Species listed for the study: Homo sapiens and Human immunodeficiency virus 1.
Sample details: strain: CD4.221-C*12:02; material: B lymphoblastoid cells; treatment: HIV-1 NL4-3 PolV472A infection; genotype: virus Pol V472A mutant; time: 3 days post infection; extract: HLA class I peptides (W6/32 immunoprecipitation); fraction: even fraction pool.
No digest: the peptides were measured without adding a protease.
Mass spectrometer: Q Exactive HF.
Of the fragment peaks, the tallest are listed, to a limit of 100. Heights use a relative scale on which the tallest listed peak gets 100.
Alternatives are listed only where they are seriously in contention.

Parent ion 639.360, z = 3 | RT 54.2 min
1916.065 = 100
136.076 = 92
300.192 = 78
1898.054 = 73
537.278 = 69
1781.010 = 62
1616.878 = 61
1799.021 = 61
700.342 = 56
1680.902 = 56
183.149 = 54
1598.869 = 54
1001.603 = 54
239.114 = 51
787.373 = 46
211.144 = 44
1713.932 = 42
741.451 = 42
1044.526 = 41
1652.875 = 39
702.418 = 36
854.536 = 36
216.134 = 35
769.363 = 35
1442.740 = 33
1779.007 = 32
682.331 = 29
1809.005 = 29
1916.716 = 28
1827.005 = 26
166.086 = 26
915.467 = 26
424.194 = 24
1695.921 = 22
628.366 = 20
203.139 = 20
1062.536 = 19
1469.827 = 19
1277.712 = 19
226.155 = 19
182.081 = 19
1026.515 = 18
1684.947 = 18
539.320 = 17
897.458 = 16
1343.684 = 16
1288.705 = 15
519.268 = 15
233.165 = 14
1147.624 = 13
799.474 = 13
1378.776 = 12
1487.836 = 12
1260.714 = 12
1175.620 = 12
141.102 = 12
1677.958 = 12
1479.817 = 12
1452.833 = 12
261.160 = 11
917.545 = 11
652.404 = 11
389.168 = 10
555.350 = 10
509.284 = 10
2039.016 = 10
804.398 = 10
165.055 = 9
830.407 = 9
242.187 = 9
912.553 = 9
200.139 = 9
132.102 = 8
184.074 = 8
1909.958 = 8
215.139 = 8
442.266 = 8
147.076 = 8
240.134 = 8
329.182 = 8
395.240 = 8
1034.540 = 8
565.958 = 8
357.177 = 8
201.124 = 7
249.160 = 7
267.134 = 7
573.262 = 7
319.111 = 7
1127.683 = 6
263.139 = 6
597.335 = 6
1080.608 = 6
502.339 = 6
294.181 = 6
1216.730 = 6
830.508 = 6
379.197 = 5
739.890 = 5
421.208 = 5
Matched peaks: y2 +LA = 203.139 | y3 +P = 300.192 | y6 +KAE = 628.366 | y7 +L = 741.451 | y8 +L = 854.536 | y9 +F = 1001.603 | y11 +SK = 1216.730 | y15 = 1677.958 | y16 +T = 1779.007 | b2 +HT = 239.114 | b4 +GQ = 424.194 | b5 +L = 537.278 | b6 +Y = 700.342 | b7 +S = 787.373 | b8 +K = 915.467 | b9 +F = 1062.536 | b10 +L = 1175.620 | b11 +L = 1288.705 | b13 +KA = 1487.836 | b14 +E = 1616.878 | b15 +P = 1713.932 | b16 +L = 1827.005 | b5-H2O = 519.268 | b6-H2O = 682.331 | b7-H2O = 769.363 | b8-H2O = 897.458 | b9-H2O = 1044.526 | b13-H2O = 1469.827 | b14-H2O = 1598.869 | b15-H2O = 1695.921 | b16-H2O = 1809.005 | a5 = 509.284 | a9 = 1034.540 | a10 = 1147.624 | a11 = 1260.714 | a16 = 1799.021 | prec = 1916.065 | int. PL-CO = 183.149 | int. KA = 200.139 | int. PL = 211.144 | int. SK = 216.134 | int. FL-CO = 233.165 | int. LK = 242.187 | int. FL = 261.160 | int. KAE = 329.182 | int. YSK = 379.197 | int. LKAE = 442.266 | int. KFLL = 502.339 | immonium Y = 136.076
Peptide matches:
- HTGQLYSKFLLKAEPLA (secure)
PTMs: none; Elemental formula: C90H142N22O24; Calculated monoisotopic mass: 1915.0567 Da; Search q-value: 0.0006; Protein match: Apolipoprotein B-100 (APOB, P04114); Position in protein: 1923-1939; Protein's organism: Homo sapiens; Observed mass: 1915.058 Da